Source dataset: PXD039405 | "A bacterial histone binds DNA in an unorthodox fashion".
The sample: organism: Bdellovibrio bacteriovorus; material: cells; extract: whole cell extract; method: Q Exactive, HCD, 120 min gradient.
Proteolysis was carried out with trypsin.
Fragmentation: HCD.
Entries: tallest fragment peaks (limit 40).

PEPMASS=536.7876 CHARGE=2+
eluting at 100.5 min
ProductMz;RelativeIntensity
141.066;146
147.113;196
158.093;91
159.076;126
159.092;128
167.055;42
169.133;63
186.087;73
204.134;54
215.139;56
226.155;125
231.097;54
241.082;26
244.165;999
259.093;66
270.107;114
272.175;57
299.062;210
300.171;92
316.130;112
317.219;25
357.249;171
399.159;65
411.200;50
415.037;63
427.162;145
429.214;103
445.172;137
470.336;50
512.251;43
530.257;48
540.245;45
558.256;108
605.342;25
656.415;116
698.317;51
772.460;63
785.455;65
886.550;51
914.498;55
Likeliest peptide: GTEEWLIPK
Probability correct: 0.99
Lower-ranked matches: none
Modified residues: none | Molecular formula: C50H77N11O15 | Error: +0.5 ppm | Intensity explained: 76% | Bonds covered: 7 of 8 | Protein: Adventurous gliding motility protein S (B9G79_14315, A0A1Z3NB31) | Residues: 101-109 | Protein's organism: Bdellovibrio bacteriovorus | Observed mass: 1071.561 Da
Annotated peaks:
* 147.113 = y1
* 244.165 = y2
* 357.249 = y3
* 470.336 = y4
* 656.415 = y5
* 785.455 = y6
* 914.498 = y7
* 159.076 = b2
* 226.155 = y2-H2O
* 141.066 = b2-H2O
* 270.107 = b3-H2O
* 698.317 = b6-H2O
* 231.097 = internal-TE
* 241.082 = internal-EE-H2O
* 259.093 = internal-EE
* 272.175 = internal-WL-CO
* 300.171 = internal-WL
* 316.130 = internal-EW
* 411.200 = internal-EWL-H2O
* 427.162 = internal-EEW-H2O
* 429.214 = internal-EWL
* 445.172 = internal-EEW
* 558.256 = internal-EEWL
* 159.092 = W immonium